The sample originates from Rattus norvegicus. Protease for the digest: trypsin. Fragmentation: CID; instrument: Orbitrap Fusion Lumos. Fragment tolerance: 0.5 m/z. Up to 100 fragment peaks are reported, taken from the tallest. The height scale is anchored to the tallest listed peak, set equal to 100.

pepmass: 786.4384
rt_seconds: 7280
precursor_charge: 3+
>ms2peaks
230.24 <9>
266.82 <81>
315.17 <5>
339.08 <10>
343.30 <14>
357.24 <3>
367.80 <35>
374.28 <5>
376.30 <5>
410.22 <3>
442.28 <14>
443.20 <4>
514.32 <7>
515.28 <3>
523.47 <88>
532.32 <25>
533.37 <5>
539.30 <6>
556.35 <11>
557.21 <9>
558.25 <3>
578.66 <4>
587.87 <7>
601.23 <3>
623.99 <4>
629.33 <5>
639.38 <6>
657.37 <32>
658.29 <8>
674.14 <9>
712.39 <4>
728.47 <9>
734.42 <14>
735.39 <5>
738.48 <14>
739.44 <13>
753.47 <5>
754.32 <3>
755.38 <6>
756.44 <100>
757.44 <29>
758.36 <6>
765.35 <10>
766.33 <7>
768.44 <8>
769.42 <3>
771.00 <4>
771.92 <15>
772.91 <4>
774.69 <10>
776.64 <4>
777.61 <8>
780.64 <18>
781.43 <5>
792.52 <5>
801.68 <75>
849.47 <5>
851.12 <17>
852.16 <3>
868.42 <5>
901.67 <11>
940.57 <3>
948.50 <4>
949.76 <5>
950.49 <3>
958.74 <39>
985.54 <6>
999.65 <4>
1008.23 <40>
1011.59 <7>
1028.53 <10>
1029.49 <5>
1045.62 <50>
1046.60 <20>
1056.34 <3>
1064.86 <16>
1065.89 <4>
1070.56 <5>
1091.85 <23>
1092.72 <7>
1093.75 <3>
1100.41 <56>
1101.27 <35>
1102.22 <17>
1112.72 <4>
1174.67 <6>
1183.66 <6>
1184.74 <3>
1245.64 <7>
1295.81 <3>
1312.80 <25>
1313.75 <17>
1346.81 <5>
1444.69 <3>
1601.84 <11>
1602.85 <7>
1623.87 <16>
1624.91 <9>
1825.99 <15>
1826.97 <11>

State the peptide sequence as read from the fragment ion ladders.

Precursor: m/z 786.4384; charge: 3+; neutral mass: 2356.293 Da.

The y ladder begins at 19.018 (water plus a proton) and is read from the C-terminus:
y2 532.32: +513.30 = maybe K(+229.16) + R; order not shown
y4 734.42: +202.10 = maybe A + M, or D + S, or T + T; order not shown
y5 849.47: +115.05 = D
y6 948.50: +99.03 = V
y7 1045.62: +97.12 = P
y8 1174.67: +129.05 = E
y9 1245.64: +70.97 = A
y10 1346.81: +101.17 = T
y? 1601.84: +255.03 = maybe R + V; order not shown
From the final y ion to the full peptide (MH+): 755.46 = an open gap

b series, N-terminal residue first, counted from a proton (1.007):
b1 343.30: +342.29 = L/I with the terminal +229.16
b2 442.28: +98.98 = V
b3 556.35: +114.07 = N
b4 657.37: +101.02 = T
b5 756.44: +99.07 = V
b7 940.57: +184.13 = maybe A + L/I, or P + S; order not shown
b8 1011.59: +71.02 = A
b9 1112.72: +101.13 = T
b10 1183.66: +70.94 = A
b11 1312.80: +129.14 = E
b? 1623.87: +311.07 = an open gap
b? 1825.99: +202.12 = maybe A + M, or D + S, or T + T; order not shown
MH+ - H2O - last b ion: 513.30 = maybe K(+229.16) + R; order not shown

Combined: (tmt)-LVNTV[184.13 Da]ATAEPVD[202.12 Da][513.30 Da]. These steps give only the mass of each gap. Read L as L or I.

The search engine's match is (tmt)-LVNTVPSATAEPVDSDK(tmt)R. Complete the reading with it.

184.13: PS, 184.085 by calculation
202.12: SD, 202.059 by calculation
513.30: K(tmt)R, 513.359 by calculation
Total: 2356.300 Da calculated, 2356.293 Da from the precursor.

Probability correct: 0.99
Marked peaks:
266.82: y2++
343.30: b1+
367.80: y4++
442.28: b2+
443.20: b2+ isotope
514.32: y2-H2O+
515.28: y2-H2O+ isotope
523.47: y7++
532.32: y2+
533.37: y2+ isotope
539.30: b3-NH3+
556.35: b3+
587.87: y8++
657.37: b4+
658.29: b4+ isotope
674.14: y10++
728.47: a5+
734.42: y4+
735.39: y4+ isotope
738.48: b5-H2O+
756.44: b5+
757.44: b5+ isotope
780.64: precursor-H2O+++
801.68: y13++
849.47: y5+
851.12: y14++
901.67: y15++
940.57: b7+
948.50: y6+
958.74: y16++
1008.23: y17++
1011.59: b8+
1028.53: y7-NH3+
1029.49: y7-NH3+ isotope
1045.62: y7+
1046.60: y7+ isotope
1091.85: b17++
1112.72: b9+
1174.67: y8+
1183.66: b10+
1184.74: b10+ isotope
1245.64: y9+
1312.80: b11+
1313.75: b11+ isotope
1346.81: y10+
1601.84: y13+
1602.85: y13+ isotope
1623.87: b14+
1624.91: b14+ isotope
1825.99: b16+
1826.97: b16+ isotope